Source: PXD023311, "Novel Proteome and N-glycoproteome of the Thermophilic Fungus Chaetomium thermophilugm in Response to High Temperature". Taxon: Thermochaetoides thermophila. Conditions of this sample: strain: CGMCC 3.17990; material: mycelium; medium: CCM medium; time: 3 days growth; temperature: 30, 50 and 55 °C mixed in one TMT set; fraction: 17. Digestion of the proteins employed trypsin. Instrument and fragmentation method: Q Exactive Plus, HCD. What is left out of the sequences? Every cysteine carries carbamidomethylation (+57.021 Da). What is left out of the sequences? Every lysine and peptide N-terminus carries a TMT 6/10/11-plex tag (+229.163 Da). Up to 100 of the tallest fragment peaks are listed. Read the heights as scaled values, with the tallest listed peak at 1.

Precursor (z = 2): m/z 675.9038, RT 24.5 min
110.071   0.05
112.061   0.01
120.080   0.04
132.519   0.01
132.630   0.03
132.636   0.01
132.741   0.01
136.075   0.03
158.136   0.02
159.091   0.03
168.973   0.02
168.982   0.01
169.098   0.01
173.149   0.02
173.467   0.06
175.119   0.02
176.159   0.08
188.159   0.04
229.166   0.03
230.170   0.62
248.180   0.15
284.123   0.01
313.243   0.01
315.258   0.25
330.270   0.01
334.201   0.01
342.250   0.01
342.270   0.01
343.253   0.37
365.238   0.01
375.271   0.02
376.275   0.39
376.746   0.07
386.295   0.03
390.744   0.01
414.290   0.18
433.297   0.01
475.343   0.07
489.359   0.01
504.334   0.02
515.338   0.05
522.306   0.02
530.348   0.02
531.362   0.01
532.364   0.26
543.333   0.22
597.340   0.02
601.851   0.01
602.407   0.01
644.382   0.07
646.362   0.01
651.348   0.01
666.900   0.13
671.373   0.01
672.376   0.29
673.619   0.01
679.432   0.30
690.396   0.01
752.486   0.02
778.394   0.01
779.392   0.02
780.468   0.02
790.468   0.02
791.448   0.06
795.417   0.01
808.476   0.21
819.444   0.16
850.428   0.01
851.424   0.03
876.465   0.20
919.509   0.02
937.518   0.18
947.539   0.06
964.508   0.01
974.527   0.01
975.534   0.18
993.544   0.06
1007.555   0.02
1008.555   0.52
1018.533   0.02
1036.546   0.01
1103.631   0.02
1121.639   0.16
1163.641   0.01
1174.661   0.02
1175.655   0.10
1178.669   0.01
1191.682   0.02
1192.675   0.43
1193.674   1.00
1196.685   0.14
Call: IAEEFGVK (99%)
Modifications: only the fixed ones
Molecular formula: C57[13C]8H105N11[15N]2O17
Calculated mass: 1349.7960 Da
Matched intensity: 60%
Protein: Glutamine synthetase (CTHT_0003770, G0RZQ2)
Location: 228-235
Peak labels: y1 at 376.275 | y2 at 475.343 | y3 at 532.364 | y4 at 679.432 | y5 at 808.476 | y6 at 937.518 | y7 at 1008.555 | b1 at 343.253 | b2 at 414.290 | b3 at 543.333 | b4 at 672.376 | b5 at 819.444 | b6 at 876.465 | b7 at 975.534 | y5-H2O at 790.468 | y5-NH3 at 791.448 | y6-H2O at 919.509 | a1 at 315.258 | a2 at 386.295 | a3 at 515.338 | a4 at 644.382 | a7 at 947.539 | prec-H2O^2 at 666.900 | imm. F at 120.080 | tag ion at 230.170